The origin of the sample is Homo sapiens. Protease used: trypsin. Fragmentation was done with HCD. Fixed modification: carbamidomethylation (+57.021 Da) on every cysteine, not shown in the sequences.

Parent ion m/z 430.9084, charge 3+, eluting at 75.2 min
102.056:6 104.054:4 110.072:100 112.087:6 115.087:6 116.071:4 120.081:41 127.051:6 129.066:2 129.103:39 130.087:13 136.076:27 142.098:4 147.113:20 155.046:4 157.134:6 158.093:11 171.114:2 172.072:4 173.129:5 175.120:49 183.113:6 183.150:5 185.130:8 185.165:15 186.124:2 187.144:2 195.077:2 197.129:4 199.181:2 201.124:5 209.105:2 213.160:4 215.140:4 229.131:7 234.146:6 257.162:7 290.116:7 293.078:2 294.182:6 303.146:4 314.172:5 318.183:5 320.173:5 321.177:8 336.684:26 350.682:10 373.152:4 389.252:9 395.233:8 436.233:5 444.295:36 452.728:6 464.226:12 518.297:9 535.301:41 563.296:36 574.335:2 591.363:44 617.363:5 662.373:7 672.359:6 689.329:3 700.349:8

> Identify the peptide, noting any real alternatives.
YRGSVHFGLVR - very strong

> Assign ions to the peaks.
m/z 110.072: immonium H
m/z 175.120: y1
m/z 591.363: y5
m/z 120.081: immonium F
m/z 535.301: a5
m/z 444.295: y4
m/z 563.296: b5
m/z 136.076: immonium Y
m/z 185.165: LV-CO internal
m/z 464.226: b4
m/z 158.093: y1-NH3
m/z 350.682: b6²⁺
m/z 700.349: b6
m/z 257.162: y2-NH3
m/z 112.087: immonium R-NH3
m/z 452.728: b8²⁺
m/z 672.359: a6
m/z 318.183: FGL internal
m/z 320.173: b2
m/z 436.233: a4
m/z 303.146: b2-NH3
m/z 213.160: LV internal
m/z 171.114: GL internal
m/z 574.335: y5-NH3

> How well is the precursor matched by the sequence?
The error is +3.2 ppm relative to the theoretical m/z of 430.9070.

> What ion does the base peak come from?
Identity of m/z 110.072: immonium H - the immonium ion of histidine.

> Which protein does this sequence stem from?
(E3-independent) E2 ubiquitin-conjugating enzyme (UBE2O, Q9C0C9), residues 70 to 80.

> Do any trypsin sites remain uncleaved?
1 (after R2).